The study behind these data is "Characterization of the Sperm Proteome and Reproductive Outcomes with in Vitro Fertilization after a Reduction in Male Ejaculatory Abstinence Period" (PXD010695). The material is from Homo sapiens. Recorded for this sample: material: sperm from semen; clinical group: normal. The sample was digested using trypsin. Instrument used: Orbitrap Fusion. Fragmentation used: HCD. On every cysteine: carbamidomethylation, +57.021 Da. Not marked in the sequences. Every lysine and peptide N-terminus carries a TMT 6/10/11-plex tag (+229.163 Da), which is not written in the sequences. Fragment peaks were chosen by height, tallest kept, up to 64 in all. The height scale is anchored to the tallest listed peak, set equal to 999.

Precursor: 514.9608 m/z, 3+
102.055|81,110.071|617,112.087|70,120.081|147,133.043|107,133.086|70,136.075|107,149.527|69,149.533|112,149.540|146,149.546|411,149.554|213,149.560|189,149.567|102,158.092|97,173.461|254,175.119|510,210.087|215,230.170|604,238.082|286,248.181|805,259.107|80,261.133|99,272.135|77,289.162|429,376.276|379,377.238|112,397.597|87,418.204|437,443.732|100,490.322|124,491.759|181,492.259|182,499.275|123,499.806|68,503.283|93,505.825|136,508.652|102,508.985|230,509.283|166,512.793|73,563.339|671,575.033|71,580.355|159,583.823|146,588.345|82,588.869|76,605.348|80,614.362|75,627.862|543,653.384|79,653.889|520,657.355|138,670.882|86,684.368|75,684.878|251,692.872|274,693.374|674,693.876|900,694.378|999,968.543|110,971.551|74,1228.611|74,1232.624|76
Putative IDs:
- FLYKDENR (confidence 0.99)
Formula: C65[13C]8H113N15[15N]2O19
Error: -0.1 ppm
Intensity explained: 33%
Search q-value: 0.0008
Protein: RNA-binding protein 12B (RBM12B, Q8IXT5)
Taxon: Homo sapiens
Measured neutral mass: 1541.861 Da
Fragment ions: y1 = 175.119; y2 = 289.162; y3 = 418.204; y7 2+ = 583.823; b1 = 377.238; b2 = 490.322; b3 = 653.384; b4 2+ = 505.825; b5 2+ = 563.339; b6 2+ = 627.862; b7 2+ = 684.878; y1-NH3 = 158.092; y2-NH3 = 272.135; prec-NH3 3+ = 509.283; imm. E = 102.055; imm. R-NH3 = 112.087; imm. F = 120.081; imm. Y = 136.075; whole tag = 230.170